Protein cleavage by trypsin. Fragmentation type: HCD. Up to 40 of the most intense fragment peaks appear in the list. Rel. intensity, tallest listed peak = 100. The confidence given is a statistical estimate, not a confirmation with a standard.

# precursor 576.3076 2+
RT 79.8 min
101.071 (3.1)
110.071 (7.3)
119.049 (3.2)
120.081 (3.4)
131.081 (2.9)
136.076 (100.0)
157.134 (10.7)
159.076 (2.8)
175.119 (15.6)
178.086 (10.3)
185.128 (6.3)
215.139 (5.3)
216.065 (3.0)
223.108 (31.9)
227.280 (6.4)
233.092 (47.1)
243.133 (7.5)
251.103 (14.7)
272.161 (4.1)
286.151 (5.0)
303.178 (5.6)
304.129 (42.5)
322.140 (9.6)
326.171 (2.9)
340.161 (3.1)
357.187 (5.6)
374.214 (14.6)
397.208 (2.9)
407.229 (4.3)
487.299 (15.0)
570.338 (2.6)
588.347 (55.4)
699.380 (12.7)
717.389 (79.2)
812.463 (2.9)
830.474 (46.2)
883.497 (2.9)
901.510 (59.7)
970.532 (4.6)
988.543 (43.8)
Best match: YSALETLAQR [0.99]
Mods: none
Formula: C50H82N14O17
Monoisotopic mass: 1150.5982 Da
Mass error: +2.1 ppm
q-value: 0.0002
Precursor neutral mass: 1150.601 Da
Specificity: one end was not made by the enzyme
Stretches of unproven order: none
Explained peaks:
imm(Q): 101.07
internal SA-CO: 131.08
imm(Y): 136.08
internal AL-CO: 157.13
internal SA: 159.08
y1: 175.12
internal AL: 185.13
internal TL: 215.14
a2: 223.11
b2-H2O: 233.09
internal LE: 243.13
b2: 251.10
internal SAL: 272.16
y2-NH3: 286.15
y2: 303.18
b3-H2O: 304.13
b3: 322.14
y3-NH3: 357.19
y3: 374.21
y7-NH3^2: 407.23
y4: 487.30
y5-H2O: 570.34
y5: 588.35
y6-H2O: 699.38
y6: 717.39
y7-H2O: 812.46
y7: 830.47
y8-H2O: 883.50
y8: 901.51
y9-H2O: 970.53
y9: 988.54